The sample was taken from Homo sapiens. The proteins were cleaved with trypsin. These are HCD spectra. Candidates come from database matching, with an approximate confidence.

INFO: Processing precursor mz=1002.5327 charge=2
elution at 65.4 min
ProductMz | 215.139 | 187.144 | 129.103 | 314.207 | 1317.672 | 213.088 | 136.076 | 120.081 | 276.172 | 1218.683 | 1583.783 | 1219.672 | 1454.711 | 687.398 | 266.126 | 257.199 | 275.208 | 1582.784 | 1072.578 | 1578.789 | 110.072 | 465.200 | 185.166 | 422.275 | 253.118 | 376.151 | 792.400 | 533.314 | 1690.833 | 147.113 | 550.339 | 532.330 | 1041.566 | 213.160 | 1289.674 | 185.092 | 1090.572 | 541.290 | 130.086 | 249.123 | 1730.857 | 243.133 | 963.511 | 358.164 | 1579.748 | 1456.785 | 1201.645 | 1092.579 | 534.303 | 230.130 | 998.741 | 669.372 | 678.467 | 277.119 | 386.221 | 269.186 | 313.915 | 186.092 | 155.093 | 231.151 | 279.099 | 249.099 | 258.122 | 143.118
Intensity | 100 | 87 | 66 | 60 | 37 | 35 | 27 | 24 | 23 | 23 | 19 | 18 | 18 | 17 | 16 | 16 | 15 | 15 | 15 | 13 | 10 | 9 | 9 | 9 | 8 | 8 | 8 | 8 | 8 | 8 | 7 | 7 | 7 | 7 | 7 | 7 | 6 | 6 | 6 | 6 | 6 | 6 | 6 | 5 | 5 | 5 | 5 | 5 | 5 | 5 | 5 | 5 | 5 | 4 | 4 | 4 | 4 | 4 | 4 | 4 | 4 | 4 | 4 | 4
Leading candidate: TLVIEDDVRFEHQFKK
Assignment confidence: confident, 99%
Close rivals: -
Formula: C91H142N24O27
Precursor error: +1.6 ppm
Matched intensity: 73%
Source protein: Procollagen galactosyltransferase 2 (COLGALT2, Q8IYK4)
Order not fixed by the main ion series: T1-L2, I4-D7, V8-R9, F10-E11
Ions assigned: 110.072: imm(H), 120.081: imm(F), 129.103: y1-H2O, 130.086: y1-NH3, 147.113: y1, 185.166: internal-LV-CO, 187.144: a2, 213.160: internal-LV, 215.139: b2, 243.133: internal-IE, 249.123: internal-FE-CO, 257.199: y2-H2O, 266.126: internal-HQ, 275.208: y2, 276.172: internal-FK, 277.119: internal-FE, 314.207: b3, 358.164: internal-IED, 422.275: y3, 533.314: y4-NH3, 541.290: internal-HQFK, 550.339: y4, 687.398: y5, 963.511: y7, 1041.566: b9, 1201.645: y9-NH3, 1218.683: y9, 1289.674: a11, 1317.672: b11, 1454.711: b12, 1582.784: b13, 1583.783: b13+i, 1690.833: y13